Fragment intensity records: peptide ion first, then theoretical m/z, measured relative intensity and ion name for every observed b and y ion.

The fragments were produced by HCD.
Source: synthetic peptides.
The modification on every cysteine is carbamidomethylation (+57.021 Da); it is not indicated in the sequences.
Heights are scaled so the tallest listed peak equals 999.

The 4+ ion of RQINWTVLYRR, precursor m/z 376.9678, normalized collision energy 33
#1 175.119:929 y1
#2 247.645:70 y3²⁺
#3 285.167:999 b2
#4 304.187:220 y4²⁺
#5 353.722:539 y5²⁺
#6 398.251:310 b3
#7 404.245:849 y6²⁺
#8 494.283:160 y3
#9 497.285:300 y7²⁺
#10 512.294:390 b4
#11 554.307:120 y8²⁺
#12 607.367:100 y4
#13 807.484:80 y6

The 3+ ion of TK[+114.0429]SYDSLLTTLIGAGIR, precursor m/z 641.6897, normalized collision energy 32
#1 175.119:80 y1
#2 288.203:20 y2
#3 293.687:10 y6²⁺
#4 344.193:70 b2
#5 345.224:90 y3
#6 398.677:20 b6²⁺
#7 416.262:140 y4
#8 431.225:30 b3
#9 455.219:60 b7²⁺
#10 473.283:919 y5
#11 511.761:120 b8²⁺
#12 562.285:40 b9²⁺
#13 586.367:999 y6
#14 594.288:10 b4
#15 699.451:350 y7
#16 709.315:30 b5
#17 796.347:200 b6
#18 800.499:320 y8
#19 901.547:420 y9
#20 909.431:589 b7
#21 1014.631:70 y10
#22 1022.515:150 b8
#23 1123.563:30 b9
#24 1224.611:40 b10
#25 1337.695:20 b11

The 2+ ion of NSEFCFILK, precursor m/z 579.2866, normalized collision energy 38
#1 147.113:789 y1
#2 202.082:579 b2
#3 260.197:999 y2
#4 331.125:270 b3
#5 340.694:10 y5²⁺
#6 373.281:460 y3
#7 414.228:30 y6²⁺
#8 478.193:30 b4
#9 520.349:539 y4
#10 680.380:709 y5
#11 827.448:659 y6
#12 956.491:160 y7
#13 1043.523:70 y8

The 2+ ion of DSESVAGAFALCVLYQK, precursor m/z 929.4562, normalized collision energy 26
#1 147.113:174 y1
#2 275.171:93 y2
#3 332.109:70 b3
#4 419.141:93 b4
#5 438.235:534 y3
#6 518.209:81 b5
#7 551.319:244 y4
#8 589.246:151 b6
#9 717.305:81 b8
#10 810.418:395 y6
#11 864.373:70 b9
#12 923.502:383 y7
#13 994.539:476 y8
#14 1141.607:581 y9
#15 1212.645:302 y10
#16 1269.666:999 y11
#17 1340.703:941 y12

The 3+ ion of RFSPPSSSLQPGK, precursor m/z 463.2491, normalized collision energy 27
#1 147.113:80 y1
#2 196.108:20 b3²⁺
#3 204.134:70 y2
#4 244.634:360 b4²⁺
#5 271.668:20 y5²⁺
#6 293.161:90 b5²⁺
#7 301.187:949 y3
#8 304.177:50 b2
#9 315.184:10 y6²⁺
#10 336.677:80 b6²⁺
#11 358.701:10 y7²⁺
#12 391.209:999 b3
#13 429.246:120 y4
#14 488.262:140 b4
#15 499.269:60 y10²⁺
#16 542.330:220 y5
#17 629.362:310 y6
#18 672.346:170 b6
#19 716.394:280 y7
#20 759.378:60 b7
#21 803.426:240 y8
#22 846.410:90 b8
#23 900.479:90 y9
#24 959.495:20 b9

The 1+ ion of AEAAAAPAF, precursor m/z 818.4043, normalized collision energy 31
#1 201.087:140 b2
#2 237.123:110 y2
#3 272.124:400 b3
#4 334.176:999 y3
#5 343.161:370 b4
#6 405.213:220 y4
#7 414.198:609 b5
#8 485.235:140 b6

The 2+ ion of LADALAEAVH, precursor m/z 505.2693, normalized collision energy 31
#1 156.077:999 y1
#2 185.128:430 b2
#3 255.145:200 y2
#4 300.155:400 b3
#5 320.177:20 y6²⁺
#6 326.182:140 y3
#7 371.193:260 b4
#8 455.225:150 y4
#9 484.277:60 b5
#10 526.262:420 y5
#11 555.314:40 b6
#12 639.346:230 y6
#13 710.383:120 y7
#14 825.410:420 y8
#15 896.447:210 y9

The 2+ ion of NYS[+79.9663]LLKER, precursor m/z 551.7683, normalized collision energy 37
#1 175.119:569 y1
#2 273.174:60 y4²⁺
#3 278.114:130 b2
#4 304.162:340 y2
#5 329.716:50 y5²⁺
#6 413.215:50 y6²⁺
#7 432.257:769 y3
#8 445.112:70 b3
#9 545.341:869 y4
#10 658.425:999 y5
#11 825.423:90 y6

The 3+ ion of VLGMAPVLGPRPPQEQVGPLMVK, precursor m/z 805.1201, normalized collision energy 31
#1 147.113:140 y1
#2 213.160:220 b2
#3 246.181:70 y2
#4 270.181:360 b3
#5 294.183:20 y5²⁺
#6 377.222:90 y3
#7 401.222:60 b4
#8 472.259:60 b5
#9 546.323:110 b11²⁺
#10 569.312:50 b6
#11 587.359:90 y5
#12 613.334:30 y11²⁺
#13 644.380:110 y6
#14 661.860:20 y12²⁺
#15 743.448:50 y7
#16 788.437:100 y14²⁺
#17 816.948:290 y15²⁺
#18 871.507:20 y8
#19 873.490:230 y16²⁺
#20 923.024:50 y17²⁺
#21 962.527:30 b19²⁺
#22 971.551:999 y18²⁺
#23 1007.069:290 y19²⁺
#24 1072.590:50 y20²⁺
#25 1101.100:430 y21²⁺
#26 1157.642:60 y22²⁺
#27 1322.714:40 y12

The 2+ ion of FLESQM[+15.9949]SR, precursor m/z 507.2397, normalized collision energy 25
#1 261.160:410 b2
#2 262.151:30 y2
#3 377.163:30 y6²⁺
#4 390.202:80 b3
#5 409.186:50 y3
#6 433.705:80 y7²⁺
#7 537.245:60 y4
#8 624.277:370 y5
#9 753.320:999 y6
#10 866.404:90 y7